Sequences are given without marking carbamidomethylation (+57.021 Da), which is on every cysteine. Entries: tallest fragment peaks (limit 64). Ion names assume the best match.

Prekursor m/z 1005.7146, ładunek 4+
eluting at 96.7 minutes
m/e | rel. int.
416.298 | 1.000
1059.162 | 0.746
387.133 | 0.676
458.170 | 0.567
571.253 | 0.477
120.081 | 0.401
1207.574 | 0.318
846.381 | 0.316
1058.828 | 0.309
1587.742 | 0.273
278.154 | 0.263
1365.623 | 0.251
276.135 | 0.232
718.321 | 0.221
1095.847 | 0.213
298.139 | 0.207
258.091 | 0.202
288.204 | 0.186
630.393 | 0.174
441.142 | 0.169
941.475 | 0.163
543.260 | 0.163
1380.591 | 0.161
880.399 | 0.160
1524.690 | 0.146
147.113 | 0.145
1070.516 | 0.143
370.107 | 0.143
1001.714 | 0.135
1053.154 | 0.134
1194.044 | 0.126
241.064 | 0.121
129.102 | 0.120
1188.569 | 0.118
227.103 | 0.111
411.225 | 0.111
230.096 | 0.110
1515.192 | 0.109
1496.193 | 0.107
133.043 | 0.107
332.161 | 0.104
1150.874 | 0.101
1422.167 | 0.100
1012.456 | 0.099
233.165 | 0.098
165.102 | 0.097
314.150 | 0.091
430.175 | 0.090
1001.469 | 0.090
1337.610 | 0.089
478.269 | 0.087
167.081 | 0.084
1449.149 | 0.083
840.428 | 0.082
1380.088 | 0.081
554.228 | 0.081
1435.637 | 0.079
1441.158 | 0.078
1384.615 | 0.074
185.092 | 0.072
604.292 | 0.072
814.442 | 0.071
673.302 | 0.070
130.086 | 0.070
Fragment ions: nothing assigned
Sequences that fit: no reliable match

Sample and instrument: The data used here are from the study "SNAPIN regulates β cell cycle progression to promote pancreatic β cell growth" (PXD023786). The origin of the sample is Mus musculus. Recorded for this sample: strain: Min6; material: pancreatic beta cell line cells; treatment: anti-Flag pull-down; extract: Flag immunoprecipitation eluate. For digestion, trypsin was used. Acquired on Orbitrap Fusion Lumos with HCD.